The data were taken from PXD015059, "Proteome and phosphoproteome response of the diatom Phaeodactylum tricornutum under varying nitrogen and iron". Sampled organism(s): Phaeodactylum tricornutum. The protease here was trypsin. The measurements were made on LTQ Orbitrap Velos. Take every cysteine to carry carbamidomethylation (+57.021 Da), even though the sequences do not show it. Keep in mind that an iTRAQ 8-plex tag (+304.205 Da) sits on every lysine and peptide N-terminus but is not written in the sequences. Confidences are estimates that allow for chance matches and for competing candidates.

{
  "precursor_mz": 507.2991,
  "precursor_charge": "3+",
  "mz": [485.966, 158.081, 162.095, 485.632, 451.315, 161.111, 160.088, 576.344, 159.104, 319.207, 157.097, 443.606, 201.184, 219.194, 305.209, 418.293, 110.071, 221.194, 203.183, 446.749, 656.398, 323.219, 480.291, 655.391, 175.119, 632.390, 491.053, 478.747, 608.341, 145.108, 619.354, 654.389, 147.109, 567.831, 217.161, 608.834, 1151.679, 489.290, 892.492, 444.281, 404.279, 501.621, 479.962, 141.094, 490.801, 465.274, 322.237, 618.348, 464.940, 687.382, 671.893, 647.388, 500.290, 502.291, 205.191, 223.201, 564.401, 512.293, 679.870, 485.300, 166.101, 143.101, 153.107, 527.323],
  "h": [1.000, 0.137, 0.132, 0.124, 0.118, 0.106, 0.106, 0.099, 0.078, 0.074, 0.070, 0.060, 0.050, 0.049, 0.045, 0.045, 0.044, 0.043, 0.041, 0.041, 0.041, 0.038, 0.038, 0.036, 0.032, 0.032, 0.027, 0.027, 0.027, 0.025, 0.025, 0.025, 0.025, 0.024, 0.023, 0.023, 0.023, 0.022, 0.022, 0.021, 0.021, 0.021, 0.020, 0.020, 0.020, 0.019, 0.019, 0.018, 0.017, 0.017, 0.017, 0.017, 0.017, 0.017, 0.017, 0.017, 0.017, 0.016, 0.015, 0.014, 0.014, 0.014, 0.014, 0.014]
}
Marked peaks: y1 (451.315) | y2 (564.401) | b2 (608.341) | b5++ (478.747) | b5-CH4SO (892.492) | parent-CH4SO+++ (485.966) | parent-NH3+++ (501.621)
Proposed peptides:
#1 RM[Oxidation]FSNIK (prob. 90%)
Mods: oxidation on M2
Elemental formula: C53[13C]14H114N18[15N]2O17S
Mass error: -3.1 ppm
Explained intensity: 36%
Taxon: Phaeodactylum tricornutum